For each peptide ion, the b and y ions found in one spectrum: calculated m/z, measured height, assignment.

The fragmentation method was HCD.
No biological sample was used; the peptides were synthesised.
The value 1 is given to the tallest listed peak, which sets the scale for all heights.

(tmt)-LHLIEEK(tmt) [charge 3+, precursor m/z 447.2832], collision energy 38
Mz = 240.6602; y = 0.340; assignment = b2 2+
Mz = 297.2023; y = 0.100; assignment = b3 2+
Mz = 343.2543; y = 0.410; assignment = b1
Mz = 353.7443; y = 0.010; assignment = b4 2+
Mz = 376.2757; y = 0.250; assignment = y1
Mz = 480.3132; y = 1.000; assignment = b2
Mz = 505.3183; y = 0.220; assignment = y2
Mz = 593.3973; y = 0.170; assignment = b3
Mz = 634.3609; y = 0.310; assignment = y3
Mz = 747.4450; y = 0.080; assignment = y4

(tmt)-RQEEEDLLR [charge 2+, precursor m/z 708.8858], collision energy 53
Mz = 175.1190; y = 1.000; assignment = y1
Mz = 288.2030; y = 0.100; assignment = y2
Mz = 386.2713; y = 0.190; assignment = b1
Mz = 386.7112; y = 0.100; assignment = b4 2+
Mz = 401.2871; y = 0.290; assignment = y3
Mz = 451.2325; y = 0.080; assignment = b5 2+
Mz = 508.7459; y = 0.150; assignment = b6 2+
Mz = 514.3299; y = 0.010; assignment = b2
Mz = 516.3140; y = 0.030; assignment = y4
Mz = 643.3725; y = 0.040; assignment = b3
Mz = 645.3566; y = 0.020; assignment = y5
Mz = 772.4151; y = 0.040; assignment = b4
Mz = 774.3992; y = 0.020; assignment = y6
Mz = 901.4577; y = 0.050; assignment = b5
Mz = 1016.4846; y = 0.080; assignment = b6

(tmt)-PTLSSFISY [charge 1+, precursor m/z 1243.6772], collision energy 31
Mz = 327.2230; y = 0.010; assignment = b1
Mz = 428.2707; y = 0.310; assignment = b2
Mz = 541.3547; y = 0.400; assignment = b3
Mz = 628.3867; y = 0.420; assignment = b4
Mz = 715.4188; y = 0.580; assignment = b5
Mz = 862.4872; y = 1.000; assignment = b6
Mz = 975.5712; y = 0.740; assignment = b7
Mz = 1062.6033; y = 0.380; assignment = b8

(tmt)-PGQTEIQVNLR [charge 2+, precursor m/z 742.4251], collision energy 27
Mz = 175.1190; y = 1.000; assignment = y1
Mz = 288.2030; y = 0.190; assignment = y2
Mz = 384.2444; y = 0.230; assignment = b2
Mz = 402.2459; y = 0.160; assignment = y3
Mz = 501.3144; y = 0.110; assignment = y4
Mz = 512.3030; y = 0.430; assignment = b3
Mz = 613.3507; y = 0.200; assignment = b4
Mz = 629.3729; y = 0.090; assignment = y5
Mz = 855.4774; y = 0.430; assignment = b6
Mz = 871.4996; y = 0.150; assignment = y7
Mz = 972.5472; y = 0.390; assignment = y8
Mz = 983.5359; y = 0.480; assignment = b7
Mz = 1082.6044; y = 0.350; assignment = b8
Mz = 1100.6058; y = 0.140; assignment = y9
Mz = 1157.6273; y = 0.220; assignment = y10
Mz = 1196.6472; y = 0.240; assignment = b9

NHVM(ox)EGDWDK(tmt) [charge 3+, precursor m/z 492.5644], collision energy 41
Mz = 249.6101; y = 0.040; assignment = b4 2+
Mz = 252.1091; y = 0.760; assignment = b2
Mz = 351.1775; y = 0.460; assignment = b3
Mz = 376.2757; y = 1.000; assignment = y1
Mz = 491.3027; y = 0.840; assignment = y2
Mz = 498.2129; y = 0.150; assignment = b4
Mz = 563.2578; y = 0.020; assignment = y7 2+
Mz = 627.2555; y = 0.030; assignment = b5
Mz = 677.3820; y = 0.090; assignment = y3
Mz = 684.2770; y = 0.020; assignment = b6
Mz = 799.3040; y = 0.060; assignment = b7

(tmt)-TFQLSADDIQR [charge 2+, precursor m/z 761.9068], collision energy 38
Mz = 175.1190; y = 0.850; assignment = y1
Mz = 303.1775; y = 0.140; assignment = y2
Mz = 331.2179; y = 0.500; assignment = b1
Mz = 416.2616; y = 1.000; assignment = y3
Mz = 478.2863; y = 0.240; assignment = b2
Mz = 531.2885; y = 0.490; assignment = y4
Mz = 606.3448; y = 0.380; assignment = b3
Mz = 646.3155; y = 0.030; assignment = y5
Mz = 717.3526; y = 0.030; assignment = y6
Mz = 719.4290; y = 0.140; assignment = b4
Mz = 804.3846; y = 0.090; assignment = y7
Mz = 806.4610; y = 0.080; assignment = b5
Mz = 877.4981; y = 0.030; assignment = b6
Mz = 917.4687; y = 0.070; assignment = y8
Mz = 992.5250; y = 0.090; assignment = b7
Mz = 1045.5272; y = 0.040; assignment = y9
Mz = 1107.5520; y = 0.210; assignment = b8
Mz = 1192.5957; y = 0.070; assignment = y10
Mz = 1220.6360; y = 0.020; assignment = b9
Mz = 1348.6946; y = 0.030; assignment = b10

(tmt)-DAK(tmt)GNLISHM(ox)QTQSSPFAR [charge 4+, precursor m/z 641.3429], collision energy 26
Mz = 465.6100; y = 0.286; assignment = b9 3+
Mz = 490.2773; y = 0.286; assignment = y4
Mz = 514.6219; y = 0.857; assignment = b10 3+
Mz = 529.3240; y = 0.143; assignment = b6 2+
Mz = 557.3080; y = 1.000; assignment = b11 3+
Mz = 577.3093; y = 0.286; assignment = y5
Mz = 584.7744; y = 0.571; assignment = y10 2+
Mz = 585.8660; y = 0.286; assignment = b7 2+
Mz = 590.9906; y = 0.571; assignment = b12 3+
Mz = 629.3820; y = 0.714; assignment = b8 2+
Mz = 633.6768; y = 0.571; assignment = b13 3+
Mz = 653.3038; y = 0.286; assignment = y11 2+
Mz = 662.6875; y = 0.286; assignment = b14 3+
Mz = 664.3413; y = 0.428; assignment = y6
Mz = 691.6982; y = 0.143; assignment = b15 3+
Mz = 697.9114; y = 0.857; assignment = b9 2+
Mz = 792.3999; y = 0.428; assignment = y7
Mz = 796.7509; y = 0.143; assignment = b18 3+
Mz = 893.4476; y = 0.428; assignment = y8
Mz = 1021.5061; y = 0.286; assignment = y9

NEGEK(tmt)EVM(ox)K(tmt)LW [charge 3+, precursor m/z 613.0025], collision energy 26
Mz = 205.0972; y = 0.170; assignment = y1
Mz = 244.0928; y = 0.350; assignment = b2
Mz = 318.1812; y = 0.130; assignment = y2
Mz = 458.7323; y = 0.260; assignment = b6 2+
Mz = 508.2665; y = 0.140; assignment = b7 2+
Mz = 675.4391; y = 0.380; assignment = y3
Mz = 704.4254; y = 0.420; assignment = y7 2+
Mz = 760.4131; y = 0.310; assignment = b9 2+
Mz = 768.9467; y = 0.200; assignment = y8 2+
Mz = 797.4574; y = 0.960; assignment = y9 2+
Mz = 816.9552; y = 0.290; assignment = b10 2+
Mz = 822.4745; y = 1.000; assignment = y4
Mz = 921.5429; y = 0.190; assignment = y5
Mz = 1050.5856; y = 0.150; assignment = y6

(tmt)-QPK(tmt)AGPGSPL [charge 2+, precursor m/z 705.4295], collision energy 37
Mz = 229.1547; y = 0.680; assignment = y2
Mz = 316.1867; y = 0.050; assignment = y3
Mz = 358.2288; y = 0.860; assignment = b1
Mz = 470.2609; y = 0.060; assignment = y5
Mz = 470.8026; y = 0.340; assignment = b5 2+
Mz = 519.3290; y = 0.050; assignment = b6 2+
Mz = 526.8187; y = 0.050; assignment = y9 2+
Mz = 527.2824; y = 0.030; assignment = y6
Mz = 547.8398; y = 0.380; assignment = b7 2+
Mz = 591.3558; y = 1.000; assignment = b8 2+
Mz = 598.3195; y = 0.010; assignment = y7
Mz = 639.8821; y = 0.040; assignment = b9 2+
Mz = 812.5394; y = 0.060; assignment = b3
Mz = 883.5765; y = 0.060; assignment = b4
Mz = 940.5980; y = 0.070; assignment = b5
Mz = 955.5774; y = 0.030; assignment = y8
Mz = 1052.6301; y = 0.450; assignment = y9
Mz = 1094.6722; y = 0.030; assignment = b7
Mz = 1181.7042; y = 0.100; assignment = b8

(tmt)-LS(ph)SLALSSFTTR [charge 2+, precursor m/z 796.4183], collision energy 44
Mz = 175.1190; y = 1.000; assignment = y1
Mz = 276.1666; y = 0.270; assignment = y2
Mz = 343.2543; y = 0.710; assignment = b1
Mz = 377.2143; y = 0.170; assignment = y3
Mz = 510.2526; y = 0.020; assignment = b2
Mz = 524.2827; y = 0.150; assignment = y4
Mz = 597.2847; y = 0.020; assignment = b3
Mz = 611.3148; y = 0.140; assignment = y5
Mz = 698.3468; y = 0.190; assignment = y6
Mz = 710.3687; y = 0.100; assignment = b4
Mz = 781.4058; y = 0.190; assignment = b5
Mz = 811.4308; y = 0.130; assignment = y7
Mz = 882.4680; y = 0.210; assignment = y8
Mz = 894.4899; y = 0.030; assignment = b6
Mz = 995.5520; y = 0.110; assignment = y9
Mz = 1082.5841; y = 0.180; assignment = y10